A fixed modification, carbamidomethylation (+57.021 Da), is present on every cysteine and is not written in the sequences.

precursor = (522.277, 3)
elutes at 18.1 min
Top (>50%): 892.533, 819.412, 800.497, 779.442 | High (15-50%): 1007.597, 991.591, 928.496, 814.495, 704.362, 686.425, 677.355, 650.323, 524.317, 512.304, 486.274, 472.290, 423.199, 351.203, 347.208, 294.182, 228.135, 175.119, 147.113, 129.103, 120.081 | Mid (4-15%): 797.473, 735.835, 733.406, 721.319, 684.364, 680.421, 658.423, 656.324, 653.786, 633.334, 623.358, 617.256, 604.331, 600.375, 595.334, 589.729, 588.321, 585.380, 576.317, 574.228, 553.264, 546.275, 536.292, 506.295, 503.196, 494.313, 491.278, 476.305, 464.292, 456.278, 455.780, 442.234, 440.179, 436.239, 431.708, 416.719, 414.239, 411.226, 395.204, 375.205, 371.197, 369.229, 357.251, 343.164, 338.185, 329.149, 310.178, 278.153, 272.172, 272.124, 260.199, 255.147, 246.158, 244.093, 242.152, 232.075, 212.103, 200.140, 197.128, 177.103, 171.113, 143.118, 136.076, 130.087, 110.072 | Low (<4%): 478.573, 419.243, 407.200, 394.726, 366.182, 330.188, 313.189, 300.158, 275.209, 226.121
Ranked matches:
- ACAEAAVIGVEHPIK: 0.99
Mods: only the fixed ones | Chemical formula: C68H113N19O21S | Bond coverage: 10 of 14 | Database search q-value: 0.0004
Peaks accounted for: y1 (147.113), y2 (260.199), y3 (357.251), y4 (494.313), y5 (623.358), y7 (779.442), y8 (892.533), y9 (991.591), b2 (232.075), b5 (503.196), b6 (574.228), y1-H2O (129.103), y1-NH3 (130.087), internal-AAV (242.152), internal-AEA (272.124), internal-AEAA (343.164), internal-EAAV (371.197), internal-GVEH (423.199), imm(H) (110.072)

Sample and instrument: The sample originates from Polytomella sp. SAG 198.80. Experimental condition: strain: SAG 198.80; material: cells; medium: HAP medium with acetate (1 gC/L); time: exponential growth phase. Proteolytic enzyme: trypsin. Spectra were acquired on Q Exactive HF.